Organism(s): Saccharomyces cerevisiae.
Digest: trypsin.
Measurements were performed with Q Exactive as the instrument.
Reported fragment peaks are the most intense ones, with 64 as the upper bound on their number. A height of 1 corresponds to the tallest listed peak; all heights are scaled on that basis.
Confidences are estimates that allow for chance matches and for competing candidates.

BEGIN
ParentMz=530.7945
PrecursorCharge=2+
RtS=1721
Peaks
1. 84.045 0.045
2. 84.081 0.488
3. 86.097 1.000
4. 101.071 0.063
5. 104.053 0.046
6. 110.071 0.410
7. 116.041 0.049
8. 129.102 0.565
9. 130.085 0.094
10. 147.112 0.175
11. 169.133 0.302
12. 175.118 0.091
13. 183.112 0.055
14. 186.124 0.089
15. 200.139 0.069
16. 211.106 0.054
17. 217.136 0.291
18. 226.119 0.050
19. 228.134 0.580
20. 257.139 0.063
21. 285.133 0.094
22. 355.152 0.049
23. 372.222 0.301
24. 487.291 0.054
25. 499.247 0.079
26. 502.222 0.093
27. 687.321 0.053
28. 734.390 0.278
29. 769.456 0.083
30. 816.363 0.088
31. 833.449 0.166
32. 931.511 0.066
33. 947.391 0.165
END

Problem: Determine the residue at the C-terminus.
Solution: Lysine, symbol K.

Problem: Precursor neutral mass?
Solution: It comes to 1059.574 Da, via (m/z − 1.00728) × 2.

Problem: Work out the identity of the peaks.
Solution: 86.097: imm L/I, 228.134: b2, 129.102: y1-H2O, 84.081: imm K-NH3, 372.222: y3, 734.390: y6, 147.112: y1, 833.449: y7, 130.085: y1-NH3, 769.456: y7-CH4SO, 200.139: a2, 101.071: imm Q, 211.106: b2-NH3, 226.119: PQ internal, 104.053: imm M, 84.045: imm Q-NH3

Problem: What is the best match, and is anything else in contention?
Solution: LNVSM(+15.99)KPQK, 99%

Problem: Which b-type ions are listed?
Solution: b2.

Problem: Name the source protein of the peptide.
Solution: Translation initiation factor RLI1 (RLI1, Q03195), residues 413 to 421.